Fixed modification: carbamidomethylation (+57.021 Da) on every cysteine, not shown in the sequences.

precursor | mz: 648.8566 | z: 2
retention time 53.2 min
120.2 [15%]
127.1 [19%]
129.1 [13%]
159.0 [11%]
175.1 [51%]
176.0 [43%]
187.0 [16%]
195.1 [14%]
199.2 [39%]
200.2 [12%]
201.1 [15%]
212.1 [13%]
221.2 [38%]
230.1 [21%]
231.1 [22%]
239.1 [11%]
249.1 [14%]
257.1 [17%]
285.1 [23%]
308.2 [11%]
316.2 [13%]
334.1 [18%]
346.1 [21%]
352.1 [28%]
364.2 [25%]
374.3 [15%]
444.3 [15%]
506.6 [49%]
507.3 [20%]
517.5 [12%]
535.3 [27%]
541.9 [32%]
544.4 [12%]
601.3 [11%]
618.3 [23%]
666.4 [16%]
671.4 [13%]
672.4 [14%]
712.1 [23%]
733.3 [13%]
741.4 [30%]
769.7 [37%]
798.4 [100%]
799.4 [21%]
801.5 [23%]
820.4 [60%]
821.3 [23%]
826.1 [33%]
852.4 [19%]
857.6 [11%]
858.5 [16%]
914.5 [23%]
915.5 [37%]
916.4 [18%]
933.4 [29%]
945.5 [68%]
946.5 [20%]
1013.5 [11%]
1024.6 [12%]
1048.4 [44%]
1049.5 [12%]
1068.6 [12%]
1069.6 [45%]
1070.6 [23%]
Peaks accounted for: 175.1 y1 +R | 741.4 y7 | 798.4 y8 +G | 945.5 y9 +F | 541.9 y10^2 +H | 352.1 b3 +LTH | 334.1 b3-H2O | 187.0 a2 | 120.2 immonium F | 799.4 y8 M+1 | 946.5 y9 M+1
First choice: LTHFGPAGLLDR
Match probability: 90%
Monoisotopic mass: 1295.6986 Da; Mass error: +0.0 ppm; Matched intensity: 26%; Bonds covered: 5 of 11; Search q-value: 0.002; Precursor neutral mass: 1295.699 Da

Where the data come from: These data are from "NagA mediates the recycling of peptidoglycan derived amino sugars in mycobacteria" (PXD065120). Sample from Mycolicibacterium smegmatis. The digestion used trypsin. Instrument: Orbitrap Fusion. Fragment m/z values are accurate only to about 0.5.